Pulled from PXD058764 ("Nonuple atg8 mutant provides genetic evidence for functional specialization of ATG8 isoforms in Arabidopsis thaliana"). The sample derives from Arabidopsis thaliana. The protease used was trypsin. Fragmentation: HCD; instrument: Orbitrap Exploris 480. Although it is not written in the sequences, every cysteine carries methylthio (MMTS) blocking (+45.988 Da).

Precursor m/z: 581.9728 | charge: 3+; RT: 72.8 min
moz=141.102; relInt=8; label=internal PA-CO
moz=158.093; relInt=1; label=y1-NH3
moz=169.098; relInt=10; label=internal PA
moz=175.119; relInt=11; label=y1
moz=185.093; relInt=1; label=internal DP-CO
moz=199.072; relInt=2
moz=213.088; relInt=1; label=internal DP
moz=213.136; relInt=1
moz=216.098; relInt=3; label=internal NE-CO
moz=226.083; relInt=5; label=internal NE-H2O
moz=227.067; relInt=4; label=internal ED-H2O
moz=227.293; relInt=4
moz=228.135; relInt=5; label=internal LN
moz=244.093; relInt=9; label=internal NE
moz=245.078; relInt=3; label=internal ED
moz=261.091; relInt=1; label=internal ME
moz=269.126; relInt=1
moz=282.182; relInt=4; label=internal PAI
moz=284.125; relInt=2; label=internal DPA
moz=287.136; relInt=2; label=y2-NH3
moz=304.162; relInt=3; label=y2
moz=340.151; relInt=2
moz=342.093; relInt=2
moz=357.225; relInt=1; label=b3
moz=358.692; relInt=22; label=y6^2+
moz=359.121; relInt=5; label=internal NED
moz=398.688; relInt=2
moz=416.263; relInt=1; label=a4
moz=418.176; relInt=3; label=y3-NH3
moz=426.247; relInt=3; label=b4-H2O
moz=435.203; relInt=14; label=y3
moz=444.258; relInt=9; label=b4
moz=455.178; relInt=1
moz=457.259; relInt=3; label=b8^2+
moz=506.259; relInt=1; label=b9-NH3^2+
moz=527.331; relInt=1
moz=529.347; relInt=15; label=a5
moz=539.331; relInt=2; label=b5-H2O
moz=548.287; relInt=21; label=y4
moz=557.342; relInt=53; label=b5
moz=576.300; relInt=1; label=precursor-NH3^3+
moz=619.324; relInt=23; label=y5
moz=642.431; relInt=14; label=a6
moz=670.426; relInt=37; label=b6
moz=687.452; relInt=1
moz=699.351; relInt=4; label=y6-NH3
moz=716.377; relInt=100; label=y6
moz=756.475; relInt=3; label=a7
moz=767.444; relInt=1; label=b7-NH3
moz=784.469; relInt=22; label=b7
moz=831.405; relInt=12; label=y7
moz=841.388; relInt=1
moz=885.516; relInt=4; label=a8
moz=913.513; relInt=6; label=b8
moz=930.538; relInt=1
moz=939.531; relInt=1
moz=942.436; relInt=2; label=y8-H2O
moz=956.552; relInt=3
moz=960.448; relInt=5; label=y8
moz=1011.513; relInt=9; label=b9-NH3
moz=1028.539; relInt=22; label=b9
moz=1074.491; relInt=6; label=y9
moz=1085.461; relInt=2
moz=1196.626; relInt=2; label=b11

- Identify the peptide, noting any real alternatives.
  RLSSLLNEDPAIMER
Posterior probability: 99%
Alternatives: none close

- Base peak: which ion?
  Ion y6 is the peak at m/z 716.377: the last 6 residues (PAIMER), charge 1+.

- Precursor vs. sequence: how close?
  m/z (calc) = 581.9734; error = -1.1 ppm.

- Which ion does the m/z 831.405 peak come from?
  mz=831.405; ion=y7; description=the last 7 residues (DPAIMER), charge 1+